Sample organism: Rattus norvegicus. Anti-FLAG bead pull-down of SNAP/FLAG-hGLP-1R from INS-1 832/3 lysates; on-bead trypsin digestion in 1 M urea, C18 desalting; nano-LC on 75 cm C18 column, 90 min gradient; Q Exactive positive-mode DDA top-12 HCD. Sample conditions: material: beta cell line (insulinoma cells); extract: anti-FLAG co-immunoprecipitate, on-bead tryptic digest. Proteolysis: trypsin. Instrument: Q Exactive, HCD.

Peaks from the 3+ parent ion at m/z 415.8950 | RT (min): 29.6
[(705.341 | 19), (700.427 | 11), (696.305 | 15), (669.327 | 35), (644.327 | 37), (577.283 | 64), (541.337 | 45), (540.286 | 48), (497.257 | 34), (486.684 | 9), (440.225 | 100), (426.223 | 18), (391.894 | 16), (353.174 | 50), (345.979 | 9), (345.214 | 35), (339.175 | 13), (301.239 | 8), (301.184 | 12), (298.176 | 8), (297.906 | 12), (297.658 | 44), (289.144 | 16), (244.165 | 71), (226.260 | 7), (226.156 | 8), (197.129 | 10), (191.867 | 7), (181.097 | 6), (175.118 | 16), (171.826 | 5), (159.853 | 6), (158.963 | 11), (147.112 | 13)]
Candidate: RAPDHQPVTPK, confident, 99%
Modified residues: none
Monoisotopic mass: 1244.6626 Da
Precursor error: +0.5 ppm
Bond coverage: 6 of 10
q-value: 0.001
From protein: Zinc finger CCCH-type antiviral protein 1 (Zc3hav1, F7F0B1)
Position in protein: 773-783
Organism: Rattus norvegicus
Precursor neutral mass: 1244.663 Da
Order not shown by the fragments: R1-D4, P7-V8
Annotated peaks:
[(705.341 | 19) = b6, (700.427 | 11) = ?, (696.305 | 15) = ?, (669.327 | 35) = ?, (644.327 | 37) = ?, (577.283 | 64) = b5, (541.337 | 45) = y5, (540.286 | 48) = ?, (497.257 | 34) = ?, (486.684 | 9) = ?, (440.225 | 100) = b4, (426.223 | 18) = ?, (391.894 | 16) = ?, (353.174 | 50) = b6^2+, (345.979 | 9) = ?, (345.214 | 35) = y3, (339.175 | 13) = ?, (301.239 | 8) = ?, (301.184 | 12) = ?, (298.176 | 8) = int(PVT), (297.906 | 12) = ?, (297.658 | 44) = ?, (289.144 | 16) = b5^2+, (244.165 | 71) = y2, (226.260 | 7) = ?, (226.156 | 8) = y2-18, (197.129 | 10) = int(PV), (191.867 | 7) = ?, (181.097 | 6) = ?, (175.118 | 16) = ?, (171.826 | 5) = ?, (159.853 | 6) = ?, (158.963 | 11) = ?, (147.112 | 13) = y1]